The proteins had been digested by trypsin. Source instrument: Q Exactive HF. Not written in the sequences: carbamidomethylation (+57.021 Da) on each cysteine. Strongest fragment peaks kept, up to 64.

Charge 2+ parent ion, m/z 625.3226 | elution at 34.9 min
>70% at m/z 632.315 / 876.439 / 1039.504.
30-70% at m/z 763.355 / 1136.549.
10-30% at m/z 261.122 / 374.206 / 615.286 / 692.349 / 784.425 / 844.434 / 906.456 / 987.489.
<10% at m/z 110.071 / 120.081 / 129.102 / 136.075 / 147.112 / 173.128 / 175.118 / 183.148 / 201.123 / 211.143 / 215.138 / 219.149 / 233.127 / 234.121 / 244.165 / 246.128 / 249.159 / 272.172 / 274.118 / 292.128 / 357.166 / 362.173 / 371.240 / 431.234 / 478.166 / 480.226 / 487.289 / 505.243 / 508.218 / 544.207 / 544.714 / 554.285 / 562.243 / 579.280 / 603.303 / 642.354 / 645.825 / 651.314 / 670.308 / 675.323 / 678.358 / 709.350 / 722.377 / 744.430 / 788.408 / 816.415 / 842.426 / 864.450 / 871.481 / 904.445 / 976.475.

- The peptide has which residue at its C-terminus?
  Arginine (R).

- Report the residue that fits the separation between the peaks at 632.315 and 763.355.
  The distance between the peaks is 131.040, which fits the residue mass of methionine (M), 131.040.

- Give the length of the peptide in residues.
  Its length is 10 residues.

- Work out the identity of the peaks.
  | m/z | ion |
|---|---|
| 175.118 | y1 +R |
| 632.315 | y5 |
| 763.355 | y6 +M |
| 876.439 | y7 +L |
| 1039.504 | y8 +Y |
| 1136.549 | y9 +P |
| 211.143 | b2 +IP |
| 374.206 | b3 +Y |
| 487.289 | b4 +L |
| 615.286 | y5-NH3 |
| 183.148 | a2 |
| 233.127 | internal PY-CO |
| 261.122 | internal PY |
| 505.243 | internal PYLM |
| 136.075 | immonium Y |

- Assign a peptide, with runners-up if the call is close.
  IPYLMPMTQR (99%)

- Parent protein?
  Uncharacterized protein (PPAR00522_LOCUS15349, A0A7S0VA47, Polytomella parva), residues 833 to 842.